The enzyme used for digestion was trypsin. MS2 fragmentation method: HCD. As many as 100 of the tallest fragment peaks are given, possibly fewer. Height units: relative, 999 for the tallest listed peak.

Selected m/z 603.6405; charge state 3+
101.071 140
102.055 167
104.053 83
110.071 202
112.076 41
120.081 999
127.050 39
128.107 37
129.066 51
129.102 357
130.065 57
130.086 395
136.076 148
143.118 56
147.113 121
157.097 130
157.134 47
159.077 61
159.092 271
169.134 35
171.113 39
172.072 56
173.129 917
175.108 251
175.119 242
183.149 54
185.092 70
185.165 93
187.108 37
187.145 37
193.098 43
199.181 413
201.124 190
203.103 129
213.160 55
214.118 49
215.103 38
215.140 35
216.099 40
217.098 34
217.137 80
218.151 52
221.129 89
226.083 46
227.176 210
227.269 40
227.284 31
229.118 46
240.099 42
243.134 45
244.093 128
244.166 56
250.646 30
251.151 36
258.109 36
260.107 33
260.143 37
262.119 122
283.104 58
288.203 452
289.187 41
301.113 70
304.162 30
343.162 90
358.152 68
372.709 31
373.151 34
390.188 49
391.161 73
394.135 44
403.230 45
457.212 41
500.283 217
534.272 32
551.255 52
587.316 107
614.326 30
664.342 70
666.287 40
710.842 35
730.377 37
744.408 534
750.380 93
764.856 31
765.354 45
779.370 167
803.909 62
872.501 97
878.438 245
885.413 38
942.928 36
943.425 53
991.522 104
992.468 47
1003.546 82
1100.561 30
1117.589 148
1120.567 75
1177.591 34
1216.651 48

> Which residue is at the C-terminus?
Arginine, symbol R.

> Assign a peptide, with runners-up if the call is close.
TTFNEVNMKPIMDLR (0.99)

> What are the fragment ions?
ion	m/z
E immonium	102.055
M immonium	104.053
F immonium	120.081
a2	175.108
y1	175.119
b2-H2O	185.092
b2	203.103
y2	288.203
int NEV	343.162
y6++	372.709
int FNE-H2O	373.151
int FNE	391.161
y3	403.230
int PIMD	457.212
y4	534.272
y11-H2O++	664.342
y12++	730.377
y6	744.408
y13++	803.909
y7	872.501
y8	1003.546
y9-NH3	1100.561
y9	1117.589
y10	1216.651